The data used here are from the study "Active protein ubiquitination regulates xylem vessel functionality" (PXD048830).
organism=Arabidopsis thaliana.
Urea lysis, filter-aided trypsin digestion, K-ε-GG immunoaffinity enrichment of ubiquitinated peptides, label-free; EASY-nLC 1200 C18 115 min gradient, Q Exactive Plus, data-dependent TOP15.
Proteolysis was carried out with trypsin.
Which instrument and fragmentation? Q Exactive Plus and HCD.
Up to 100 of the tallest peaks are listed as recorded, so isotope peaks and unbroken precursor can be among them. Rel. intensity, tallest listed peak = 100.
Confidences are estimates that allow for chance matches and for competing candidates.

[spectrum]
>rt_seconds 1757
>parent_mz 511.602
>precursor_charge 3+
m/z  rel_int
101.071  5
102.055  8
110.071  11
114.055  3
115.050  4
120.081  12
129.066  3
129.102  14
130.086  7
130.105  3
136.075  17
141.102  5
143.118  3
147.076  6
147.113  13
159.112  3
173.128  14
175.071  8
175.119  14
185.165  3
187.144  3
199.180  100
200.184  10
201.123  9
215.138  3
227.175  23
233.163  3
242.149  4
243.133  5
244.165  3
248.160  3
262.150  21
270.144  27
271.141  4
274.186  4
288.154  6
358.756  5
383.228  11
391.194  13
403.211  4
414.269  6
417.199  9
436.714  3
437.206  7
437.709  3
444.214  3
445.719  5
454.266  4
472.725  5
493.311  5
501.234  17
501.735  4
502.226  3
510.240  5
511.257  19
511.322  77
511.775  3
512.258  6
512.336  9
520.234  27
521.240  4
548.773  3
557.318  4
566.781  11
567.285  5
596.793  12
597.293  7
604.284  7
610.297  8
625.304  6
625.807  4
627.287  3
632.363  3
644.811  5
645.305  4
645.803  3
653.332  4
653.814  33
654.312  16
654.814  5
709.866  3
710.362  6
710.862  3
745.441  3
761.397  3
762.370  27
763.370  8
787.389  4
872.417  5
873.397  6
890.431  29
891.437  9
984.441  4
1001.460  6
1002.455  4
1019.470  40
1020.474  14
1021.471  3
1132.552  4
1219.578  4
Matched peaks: [(175.119, "y1"), (262.150, "y2"), (391.194, "y3"), (520.234, "y4"), (762.370, "y5"), (890.431, "y6"), (445.719, "y6++"), (1019.470, "y7"), (1132.552, "y8"), (566.781, "y8++"), (1219.578, "y9"), (610.297, "y9++"), (653.814, "y10++"), (710.362, "y11++"), (227.175, "b2"), (502.226, "y4-H2O"), (872.417, "y6-H2O"), (873.397, "y6-NH3"), (436.714, "y6-H2O++"), (437.206, "y6-NH3++"), (1001.460, "y7-H2O"), (501.234, "y7-H2O++"), (644.811, "y10-H2O++"), (383.228, "b4-H2O"), (199.180, "a2"), (147.076, "int. SS-CO"), (173.128, "int. IS-CO"), (175.071, "int. SS"), (201.123, "int. IS"), (215.138, "int. IE-CO"), (243.133, "int. IE"), (270.144, "int. ISS-H2O"), (288.154, "int. ISS"), (417.199, "int. SSIE"), (101.071, "Q immonium"), (102.055, "E immonium"), (200.184, "a2 M+1"), (437.709, "y6-NH3++ M+1"), (501.735, "y7-H2O++ M+1"), (521.240, "y4 M+1"), (567.285, "y8++ M+1"), (654.312, "y10++ M+1"), (654.814, "y10++ M+2"), (710.862, "y11++ M+1"), (763.370, "y5 M+1"), (891.437, "y6 M+1"), (1002.455, "y7-H2O M+1"), (1020.474, "y7 M+1"), (1021.471, "y7 M+2")]
What it could be: {"IISSIEQK[+114.0429]EESR": 0.99}
PTMs: a diglycine remnant of ubiquitin on K8
Intensity explained: 64%
Cleavages seen: 11 of 11
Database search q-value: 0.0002
Precursor neutral mass: 1531.784 Da